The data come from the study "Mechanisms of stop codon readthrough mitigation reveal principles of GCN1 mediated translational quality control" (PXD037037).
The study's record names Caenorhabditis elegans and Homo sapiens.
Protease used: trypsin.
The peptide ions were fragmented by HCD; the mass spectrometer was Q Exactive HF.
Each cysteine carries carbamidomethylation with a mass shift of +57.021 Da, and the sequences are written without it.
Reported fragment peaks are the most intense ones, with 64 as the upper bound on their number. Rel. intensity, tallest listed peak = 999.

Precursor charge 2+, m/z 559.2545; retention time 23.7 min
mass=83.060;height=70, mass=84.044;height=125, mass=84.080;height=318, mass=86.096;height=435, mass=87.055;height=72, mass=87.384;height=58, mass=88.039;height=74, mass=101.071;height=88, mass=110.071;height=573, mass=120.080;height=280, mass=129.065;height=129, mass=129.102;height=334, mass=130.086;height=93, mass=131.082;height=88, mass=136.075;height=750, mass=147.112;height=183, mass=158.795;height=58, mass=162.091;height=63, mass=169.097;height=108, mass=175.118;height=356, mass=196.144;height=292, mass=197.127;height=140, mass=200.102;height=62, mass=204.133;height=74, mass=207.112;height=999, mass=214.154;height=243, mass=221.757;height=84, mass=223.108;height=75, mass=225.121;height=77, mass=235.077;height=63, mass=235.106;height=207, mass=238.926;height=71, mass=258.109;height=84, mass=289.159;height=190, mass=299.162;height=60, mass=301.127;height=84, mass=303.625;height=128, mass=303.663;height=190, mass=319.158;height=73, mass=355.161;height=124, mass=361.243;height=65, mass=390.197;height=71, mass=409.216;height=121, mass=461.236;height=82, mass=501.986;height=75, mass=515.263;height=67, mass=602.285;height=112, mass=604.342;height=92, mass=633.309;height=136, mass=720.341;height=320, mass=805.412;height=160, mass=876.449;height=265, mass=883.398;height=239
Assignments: 175.118 is y1, 409.216 is y3, 633.309 is y5, 720.341 is y6, 883.398 is y7, 235.106 is b2, 207.112 is a2, 301.127 is HY internal, 110.071 is Imm-H, 120.080 is Imm-F, 136.075 is Imm-Y
Proposed peptides:
* SFYSSHYAR | 0.99
Elemental formula: C51H68N14O15 | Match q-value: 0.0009 | Species: Homo sapiens